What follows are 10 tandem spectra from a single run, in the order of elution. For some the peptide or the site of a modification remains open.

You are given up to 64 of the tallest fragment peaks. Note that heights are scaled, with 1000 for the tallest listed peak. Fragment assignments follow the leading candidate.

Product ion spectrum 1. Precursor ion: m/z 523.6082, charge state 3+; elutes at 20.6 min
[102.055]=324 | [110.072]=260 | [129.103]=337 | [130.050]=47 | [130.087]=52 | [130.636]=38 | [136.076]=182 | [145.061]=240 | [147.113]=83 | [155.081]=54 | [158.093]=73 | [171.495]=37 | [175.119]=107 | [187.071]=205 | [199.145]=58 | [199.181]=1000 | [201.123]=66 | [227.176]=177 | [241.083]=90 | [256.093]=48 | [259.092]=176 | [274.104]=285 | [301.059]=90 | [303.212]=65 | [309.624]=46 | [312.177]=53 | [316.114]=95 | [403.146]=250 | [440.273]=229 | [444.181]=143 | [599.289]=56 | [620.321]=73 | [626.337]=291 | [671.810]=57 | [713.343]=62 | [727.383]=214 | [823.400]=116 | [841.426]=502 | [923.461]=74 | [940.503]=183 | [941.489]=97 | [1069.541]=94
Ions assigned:
102.055 immonium E
110.072 immonium H
129.103 y1-18
130.087 y1-17
145.061 internal SG
147.113 y1
187.071 internal GE
199.181 a2
201.123 internal LS
227.176 b2
241.083 internal EE-18
256.093 internal SGE-18
259.092 internal EE
274.104 internal SGE
303.212 y2
316.114 internal GEE
403.146 internal SGEE
440.273 y3
626.337 y5
727.383 y6
841.426 y7
923.461 y8-17
940.503 y8
1069.541 y9
Likeliest peptide: LLSGEEVNTGEHRK (0.99)

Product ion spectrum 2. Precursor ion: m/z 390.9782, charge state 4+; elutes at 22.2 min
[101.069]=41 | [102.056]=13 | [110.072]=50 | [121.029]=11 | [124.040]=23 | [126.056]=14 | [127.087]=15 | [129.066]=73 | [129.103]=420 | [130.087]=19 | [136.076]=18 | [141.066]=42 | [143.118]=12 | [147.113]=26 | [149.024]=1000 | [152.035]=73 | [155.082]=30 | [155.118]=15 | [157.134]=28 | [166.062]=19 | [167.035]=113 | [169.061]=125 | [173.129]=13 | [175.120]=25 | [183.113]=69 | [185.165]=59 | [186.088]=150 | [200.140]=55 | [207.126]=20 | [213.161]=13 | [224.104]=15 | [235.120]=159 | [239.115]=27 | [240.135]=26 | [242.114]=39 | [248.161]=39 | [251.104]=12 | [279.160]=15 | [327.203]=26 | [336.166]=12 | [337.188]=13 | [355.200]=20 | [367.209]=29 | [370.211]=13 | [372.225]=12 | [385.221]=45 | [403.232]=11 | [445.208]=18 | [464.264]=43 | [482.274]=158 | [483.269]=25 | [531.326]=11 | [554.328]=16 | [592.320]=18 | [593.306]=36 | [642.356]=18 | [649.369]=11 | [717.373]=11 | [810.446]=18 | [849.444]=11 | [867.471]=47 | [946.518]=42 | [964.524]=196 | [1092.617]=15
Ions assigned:
110.072 immonium H
129.103 y1-18
130.087 y1-17
147.113 y1
169.061 b2-17
186.088 b2
224.104 internal PGS-18
242.114 internal PGS
248.161 y2
336.166 internal PHT
355.200 internal PGSI
367.209 y3-18
370.211 internal KPGS
385.221 y3
464.264 y4-18
482.274 y4
592.320 y5-18
593.306 y5-17
810.446 y7
867.471 y8
946.518 y9-18
964.524 y9
1092.617 y10
Likeliest peptide: GQVLAKPGSIQPHTK (0.99)

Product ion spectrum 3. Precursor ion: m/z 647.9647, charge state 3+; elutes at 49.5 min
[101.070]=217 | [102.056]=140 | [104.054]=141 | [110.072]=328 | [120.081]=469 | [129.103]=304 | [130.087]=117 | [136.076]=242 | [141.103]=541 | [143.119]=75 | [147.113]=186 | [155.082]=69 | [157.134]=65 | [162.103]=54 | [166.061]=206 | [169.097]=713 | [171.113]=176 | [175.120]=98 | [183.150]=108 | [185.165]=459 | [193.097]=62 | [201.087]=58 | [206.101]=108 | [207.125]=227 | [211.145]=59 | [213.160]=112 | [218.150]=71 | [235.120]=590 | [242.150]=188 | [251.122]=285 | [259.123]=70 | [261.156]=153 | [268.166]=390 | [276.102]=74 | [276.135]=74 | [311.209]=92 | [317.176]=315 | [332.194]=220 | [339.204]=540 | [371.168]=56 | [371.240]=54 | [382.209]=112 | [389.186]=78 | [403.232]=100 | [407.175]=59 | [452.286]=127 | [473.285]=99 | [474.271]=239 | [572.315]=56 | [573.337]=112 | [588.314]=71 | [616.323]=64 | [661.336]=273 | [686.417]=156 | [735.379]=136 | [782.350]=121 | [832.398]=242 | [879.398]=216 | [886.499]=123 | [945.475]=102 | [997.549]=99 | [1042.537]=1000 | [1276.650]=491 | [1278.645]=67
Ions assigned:
102.056 immonium E
120.081 immonium F
136.076 immonium Y
175.120 y1
782.350 y7
879.398 y8
Likeliest peptide: KDSDGNFIWPGYGENSR (0.60)
Probable co-eluting peptide: MFQAELVAAAGGK/2 at m/z 646.84, with y1 147.113, y3 261.156, y4 332.194, y5 403.232, b3 407.175, y7 573.337, y8 686.417, y10 886.499

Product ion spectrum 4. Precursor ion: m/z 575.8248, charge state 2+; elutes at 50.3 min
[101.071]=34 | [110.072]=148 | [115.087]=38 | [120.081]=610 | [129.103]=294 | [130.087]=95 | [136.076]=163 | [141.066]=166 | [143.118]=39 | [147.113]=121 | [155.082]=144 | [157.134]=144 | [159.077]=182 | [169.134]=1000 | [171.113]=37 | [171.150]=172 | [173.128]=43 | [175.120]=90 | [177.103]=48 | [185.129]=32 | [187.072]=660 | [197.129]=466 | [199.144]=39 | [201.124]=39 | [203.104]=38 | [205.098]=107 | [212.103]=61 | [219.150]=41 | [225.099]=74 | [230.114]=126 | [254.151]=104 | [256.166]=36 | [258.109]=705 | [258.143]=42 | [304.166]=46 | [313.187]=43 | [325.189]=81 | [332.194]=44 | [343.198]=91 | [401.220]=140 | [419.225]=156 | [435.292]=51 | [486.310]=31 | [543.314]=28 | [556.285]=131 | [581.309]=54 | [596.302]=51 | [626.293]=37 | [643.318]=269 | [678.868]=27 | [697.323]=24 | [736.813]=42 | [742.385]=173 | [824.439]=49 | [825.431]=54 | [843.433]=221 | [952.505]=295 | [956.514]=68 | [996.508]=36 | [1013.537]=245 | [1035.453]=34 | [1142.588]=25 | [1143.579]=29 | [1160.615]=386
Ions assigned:
101.071 immonium Q
120.081 immonium F
171.150 a2
175.120 y1
199.144 b2
256.166 b3
824.439 y7
952.505 y9
Likeliest peptide: VVGAGGFFIQR (0.90)
Probable co-eluting peptide: ADAIPVFGLTVSHSNAK/3 at m/z 576.31, with y1 147.113, b2 187.072, b3 258.109, y3 332.194, y4 419.225, y5 556.285, y6 643.318, y7 742.385, y8 843.433, y9 956.514, y10 1013.537, y11 1160.615

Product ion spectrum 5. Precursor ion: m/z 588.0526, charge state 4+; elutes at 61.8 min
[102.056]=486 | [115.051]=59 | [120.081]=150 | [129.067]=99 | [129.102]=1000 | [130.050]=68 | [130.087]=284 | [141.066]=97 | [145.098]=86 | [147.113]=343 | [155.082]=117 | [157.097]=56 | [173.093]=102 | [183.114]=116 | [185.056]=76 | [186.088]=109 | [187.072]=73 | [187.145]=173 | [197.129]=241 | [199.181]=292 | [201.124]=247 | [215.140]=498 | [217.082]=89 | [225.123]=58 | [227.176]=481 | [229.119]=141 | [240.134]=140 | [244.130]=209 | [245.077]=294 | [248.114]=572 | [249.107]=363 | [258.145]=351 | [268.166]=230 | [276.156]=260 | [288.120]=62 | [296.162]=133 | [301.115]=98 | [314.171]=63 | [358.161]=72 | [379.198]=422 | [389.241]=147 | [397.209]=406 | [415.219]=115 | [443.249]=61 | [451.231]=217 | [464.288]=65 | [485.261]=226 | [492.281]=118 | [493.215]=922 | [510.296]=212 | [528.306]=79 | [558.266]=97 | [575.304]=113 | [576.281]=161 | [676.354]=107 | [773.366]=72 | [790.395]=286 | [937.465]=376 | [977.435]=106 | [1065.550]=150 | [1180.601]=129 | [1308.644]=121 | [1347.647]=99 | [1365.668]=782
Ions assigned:
102.056 a1
115.051 internal GG
120.081 immonium F
129.067 internal GA
129.102 y1-18
130.087 y1-17
145.098 internal AT-28
147.113 y1
155.082 internal AT-18
157.097 internal VG
173.093 internal AT
186.088 internal GGA
187.072 internal AD
199.181 internal LL-28
201.124 internal LD-28
215.140 a2
217.082 internal DE-28
225.123 b2-18
227.176 internal LL
229.119 internal LD
244.130 internal DK
245.077 internal DE
258.145 y2-18
276.156 y2
288.120 internal TGE
296.162 b3-18
301.115 internal GGAD
314.171 b3
358.161 internal LDE
389.241 y3
397.209 b4-18
415.219 b4
443.249 internal TLLD
510.296 b5-18
528.306 b5
575.304 y5
676.354 y6
773.366 y7-17
790.395 y7
937.465 y8
1065.550 y9
1308.644 y12
1347.647 y13-18
1365.668 y13
Likeliest peptide: EIATLLDEVGGADKFNTGEIEK (0.99)

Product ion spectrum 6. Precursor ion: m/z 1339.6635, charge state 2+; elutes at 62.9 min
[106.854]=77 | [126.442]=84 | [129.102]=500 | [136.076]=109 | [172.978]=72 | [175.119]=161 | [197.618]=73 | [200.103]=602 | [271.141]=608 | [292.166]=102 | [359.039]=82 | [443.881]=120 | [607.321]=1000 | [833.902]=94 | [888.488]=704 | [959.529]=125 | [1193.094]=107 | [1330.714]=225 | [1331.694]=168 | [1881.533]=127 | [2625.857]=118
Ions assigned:
136.076 immonium Y
175.119 y1
200.103 b2
271.141 b3
292.166 internal YK
607.321 y5
888.488 y8
959.529 y9
1330.714 y12
Likeliest peptide: AQAYKEWDENILEEAPAIPTAYR (0.90)

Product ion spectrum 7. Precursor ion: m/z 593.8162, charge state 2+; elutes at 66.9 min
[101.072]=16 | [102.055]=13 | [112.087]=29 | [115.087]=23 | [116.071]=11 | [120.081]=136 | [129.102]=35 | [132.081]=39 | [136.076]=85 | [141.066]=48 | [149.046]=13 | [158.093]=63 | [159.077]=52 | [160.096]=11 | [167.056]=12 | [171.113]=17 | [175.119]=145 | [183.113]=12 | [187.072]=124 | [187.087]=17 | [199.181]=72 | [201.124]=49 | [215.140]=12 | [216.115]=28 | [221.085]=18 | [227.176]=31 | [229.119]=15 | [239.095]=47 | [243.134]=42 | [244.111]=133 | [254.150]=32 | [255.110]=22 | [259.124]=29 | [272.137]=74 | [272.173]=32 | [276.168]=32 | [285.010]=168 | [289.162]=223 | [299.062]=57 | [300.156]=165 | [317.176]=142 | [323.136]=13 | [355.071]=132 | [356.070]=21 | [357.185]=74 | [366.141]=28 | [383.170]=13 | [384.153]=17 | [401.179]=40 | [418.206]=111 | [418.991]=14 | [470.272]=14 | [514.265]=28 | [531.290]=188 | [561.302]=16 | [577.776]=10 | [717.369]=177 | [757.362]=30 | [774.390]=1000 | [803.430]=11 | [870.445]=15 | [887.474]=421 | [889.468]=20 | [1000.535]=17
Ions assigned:
102.055 immonium E
112.087 immonium R-17
158.093 y1-17
159.077 a2
171.113 internal LG
175.119 y1
187.072 b2
199.181 internal IL-28
201.124 internal DI-28
215.140 internal IE-28
216.115 internal GW-28
227.176 internal IL
229.119 internal DI
243.134 internal IE
244.111 internal GW
272.137 y2-17
289.162 y2
300.156 b3
401.179 y3-17
418.206 y3
514.265 y4-17
531.290 y4
717.369 y5
757.362 y6-17
774.390 y6
870.445 y7-17
887.474 y7
Likeliest peptide: ADILGWIENR (0.99)

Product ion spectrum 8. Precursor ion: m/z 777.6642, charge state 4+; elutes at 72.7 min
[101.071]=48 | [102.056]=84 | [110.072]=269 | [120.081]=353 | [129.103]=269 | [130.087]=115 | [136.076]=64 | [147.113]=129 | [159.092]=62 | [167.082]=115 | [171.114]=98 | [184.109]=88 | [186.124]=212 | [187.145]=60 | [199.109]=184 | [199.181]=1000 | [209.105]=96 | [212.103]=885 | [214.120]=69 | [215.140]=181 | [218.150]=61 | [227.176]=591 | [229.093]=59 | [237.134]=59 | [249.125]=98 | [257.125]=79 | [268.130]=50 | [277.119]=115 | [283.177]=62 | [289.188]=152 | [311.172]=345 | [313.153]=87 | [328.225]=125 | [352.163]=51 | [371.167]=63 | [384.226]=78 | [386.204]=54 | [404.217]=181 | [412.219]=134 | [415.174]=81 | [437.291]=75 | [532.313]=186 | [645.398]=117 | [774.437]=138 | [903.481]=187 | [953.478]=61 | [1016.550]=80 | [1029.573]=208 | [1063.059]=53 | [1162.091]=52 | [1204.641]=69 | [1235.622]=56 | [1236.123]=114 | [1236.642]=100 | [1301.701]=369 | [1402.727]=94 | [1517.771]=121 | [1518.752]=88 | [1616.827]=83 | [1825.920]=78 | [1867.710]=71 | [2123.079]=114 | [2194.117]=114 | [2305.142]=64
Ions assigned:
101.071 immonium Q
102.056 immonium E
110.072 immonium H
120.081 immonium F
129.103 y1-18
130.087 y1-17
147.113 y1
171.114 internal TP-28
184.109 internal PN-28
186.124 internal NV-28
187.145 internal IT-28
199.109 internal TP
199.181 a2
209.105 internal AH
212.103 internal PN
214.120 internal NV
215.140 internal IT
218.150 y2
227.176 b2
237.134 internal HV
249.125 internal FE-28
257.125 internal AGQ
277.119 internal FE
289.188 y3
311.172 internal PNV
313.153 internal TPN
328.225 b3
352.163 internal HVD
386.204 y4-18
404.217 y4
412.219 internal TPNV
532.313 y5
645.398 y6
774.437 y7
903.481 y8
1016.550 y9
1162.091 y22^2
1204.641 y11
1235.622 y23^2
1236.123 y23^2+i
1301.701 y12
1402.727 y13
1517.771 y14
1616.827 y15
2123.079 y20
2194.117 y21
2305.142 y22-18
Likeliest peptide: IITPNVFEAGQIAHVDTPSTLEEIKDAAK (0.99)

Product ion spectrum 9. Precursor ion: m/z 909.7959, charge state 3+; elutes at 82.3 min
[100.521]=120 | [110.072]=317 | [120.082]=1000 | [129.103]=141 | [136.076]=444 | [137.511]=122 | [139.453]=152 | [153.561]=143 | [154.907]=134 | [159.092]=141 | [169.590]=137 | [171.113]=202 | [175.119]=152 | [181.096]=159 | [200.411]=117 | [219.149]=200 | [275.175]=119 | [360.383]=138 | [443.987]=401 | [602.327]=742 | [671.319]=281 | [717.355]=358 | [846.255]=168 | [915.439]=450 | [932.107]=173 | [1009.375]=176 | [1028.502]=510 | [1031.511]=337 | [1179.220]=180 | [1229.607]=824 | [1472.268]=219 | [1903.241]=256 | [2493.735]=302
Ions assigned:
110.072 immonium H
120.082 immonium F
175.119 y1
602.327 y5
671.319 b6
717.355 y6
915.439 b8
1031.511 y9
1229.607 y11
Likeliest peptide: AFLHDSPFLLLDEPTSNLDALNER (0.90)

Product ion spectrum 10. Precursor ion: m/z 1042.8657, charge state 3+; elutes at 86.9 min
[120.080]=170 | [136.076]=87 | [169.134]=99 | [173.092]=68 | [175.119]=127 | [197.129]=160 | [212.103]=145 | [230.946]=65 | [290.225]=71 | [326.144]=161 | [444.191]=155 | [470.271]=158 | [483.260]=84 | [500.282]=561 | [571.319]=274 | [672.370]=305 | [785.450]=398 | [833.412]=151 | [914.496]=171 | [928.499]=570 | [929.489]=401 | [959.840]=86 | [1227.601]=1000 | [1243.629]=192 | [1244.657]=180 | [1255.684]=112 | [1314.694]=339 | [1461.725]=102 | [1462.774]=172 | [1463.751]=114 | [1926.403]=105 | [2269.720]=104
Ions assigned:
120.080 immonium F
169.134 internal PV-28
173.092 a2
175.119 y1
197.129 internal PV
212.103 internal PN
326.144 internal PNN
470.271 b4
483.260 y4-17
500.282 y4
571.319 y5
672.370 y6
785.450 y7
833.412 b15^2
914.496 y8
928.499 b8
1227.601 b11
1314.694 y12
1463.751 y26^2
Likeliest peptide: EAIRPVFDPSDPNNLFASLEEITAPVER (0.90)

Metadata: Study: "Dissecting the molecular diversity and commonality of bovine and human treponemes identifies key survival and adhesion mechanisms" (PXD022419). Conditions of this sample: material: cell pellet. The protein sample was treated with trypsin for digestion. Which instrument? Q Exactive.